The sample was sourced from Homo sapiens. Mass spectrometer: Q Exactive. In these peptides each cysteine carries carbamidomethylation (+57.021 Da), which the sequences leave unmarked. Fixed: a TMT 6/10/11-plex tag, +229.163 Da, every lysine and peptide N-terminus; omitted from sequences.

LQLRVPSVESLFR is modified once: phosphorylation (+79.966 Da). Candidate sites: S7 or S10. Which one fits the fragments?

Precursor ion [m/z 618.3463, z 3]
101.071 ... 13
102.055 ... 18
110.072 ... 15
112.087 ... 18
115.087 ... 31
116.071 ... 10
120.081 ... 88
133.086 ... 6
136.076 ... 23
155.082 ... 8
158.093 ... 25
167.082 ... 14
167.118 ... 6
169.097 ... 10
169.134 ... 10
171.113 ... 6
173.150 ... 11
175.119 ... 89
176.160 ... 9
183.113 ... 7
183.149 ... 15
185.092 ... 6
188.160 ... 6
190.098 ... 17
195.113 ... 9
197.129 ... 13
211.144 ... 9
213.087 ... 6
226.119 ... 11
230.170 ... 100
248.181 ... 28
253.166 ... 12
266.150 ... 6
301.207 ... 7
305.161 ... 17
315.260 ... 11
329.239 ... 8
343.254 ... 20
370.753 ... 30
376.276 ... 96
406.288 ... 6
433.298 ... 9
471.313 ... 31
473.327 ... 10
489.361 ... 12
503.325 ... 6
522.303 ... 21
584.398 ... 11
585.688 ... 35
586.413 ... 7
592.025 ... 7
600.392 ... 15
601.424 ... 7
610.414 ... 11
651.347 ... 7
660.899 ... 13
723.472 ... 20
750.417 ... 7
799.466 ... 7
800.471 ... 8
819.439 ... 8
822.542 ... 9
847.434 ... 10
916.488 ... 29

Site = S7; peptide = LQLRVPS[+79.9663]VESLFR. The observation of y4 at 522.303, y5 at 651.347 and y6 at 750.417 is consistent with S7 and inconsistent with S10.

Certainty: 99%
Marked peaks: 101.071 [imm(Q)], 102.055 [imm(E)], 112.087 [imm(R-NH3)], 120.081 [imm(F)], 158.093 [y1-NH3], 169.134 [internal-VP-CO], 175.119 [y1], 197.129 [internal-VP], 230.170 [intact tag], 305.161 [y2-NH3], 315.260 [a1], 343.254 [b1], 370.753 [b4²⁺], 471.313 [b2], 503.325 [b7-H3PO4²⁺], 522.303 [y4], 584.398 [b3], 585.688 [parent-H3PO4³⁺], 651.347 [y5], 660.899 [b10-H3PO4²⁺], 723.472 [b4-NH3], 750.417 [y6], 819.439 [y7-H3PO4], 822.542 [b5-NH3], 916.488 [y8-H3PO4]